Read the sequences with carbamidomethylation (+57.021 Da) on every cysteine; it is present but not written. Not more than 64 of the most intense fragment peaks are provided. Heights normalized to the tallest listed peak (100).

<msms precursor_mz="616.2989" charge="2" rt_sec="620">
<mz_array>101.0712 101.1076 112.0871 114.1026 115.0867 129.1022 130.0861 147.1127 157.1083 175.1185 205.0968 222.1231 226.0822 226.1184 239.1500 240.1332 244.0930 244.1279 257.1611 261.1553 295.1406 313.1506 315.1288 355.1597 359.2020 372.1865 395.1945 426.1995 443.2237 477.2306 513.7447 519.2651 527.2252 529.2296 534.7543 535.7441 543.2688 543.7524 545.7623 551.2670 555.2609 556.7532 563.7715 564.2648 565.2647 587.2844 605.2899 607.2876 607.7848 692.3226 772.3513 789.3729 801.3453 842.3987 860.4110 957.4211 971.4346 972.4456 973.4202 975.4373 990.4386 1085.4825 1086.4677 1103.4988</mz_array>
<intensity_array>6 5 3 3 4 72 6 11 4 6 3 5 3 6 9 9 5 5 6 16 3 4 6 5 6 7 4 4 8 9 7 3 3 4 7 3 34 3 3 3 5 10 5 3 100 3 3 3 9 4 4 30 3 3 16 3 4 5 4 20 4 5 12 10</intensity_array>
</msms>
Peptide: KQDAPSQSENK
ID confidence: confident, 99%
Modified residues: none | Chemical formula: C49H82N16O21 | Calculated monoisotopic mass: 1230.5840 Da | Mass error: -0.6 ppm | From protein: Condensin complex subunit 2 (NCAPH, Q15003) | Order not fixed by the main ion series: none
Marked peaks: 101.0712: Imm-Q, 101.1076: a1, 129.1022: y1-H2O, 130.0861: y1-NH3, 147.1127: y1, 239.1500: b2-H2O, 240.1332: b2-NH3, 244.0930: internal-QD, 244.1279: y2-NH3, 257.1611: b2, 261.1553: y2, 295.1406: internal-PSQ-H2O, 313.1506: internal-PSQ, 315.1288: internal-QDA, 355.1597: b3-NH3, 372.1865: b3, 395.1945: y7++, 426.1995: b4-NH3, 443.2237: b4, 477.2306: y4, 587.2844: y5-H2O, 605.2899: y5, 607.2876: parent-H2O++, 607.7848: parent-NH3++, 692.3226: y6, 772.3513: y7-NH3, 789.3729: y7, 842.3987: b8, 860.4110: y8, 957.4211: y9-H2O, 971.4346: b9, 975.4373: y9, 1085.4825: b10, 1086.4677: y10-NH3, 1103.4988: y10

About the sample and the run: The sample material stems from Homo sapiens. Experimental condition: run type: fraction series; strain: HCCLM3; material: cells; health: hepatocellular carcinoma; method: Q Exactive, data-dependent LC-MS/MS. The data were collected using HCD fragmentation.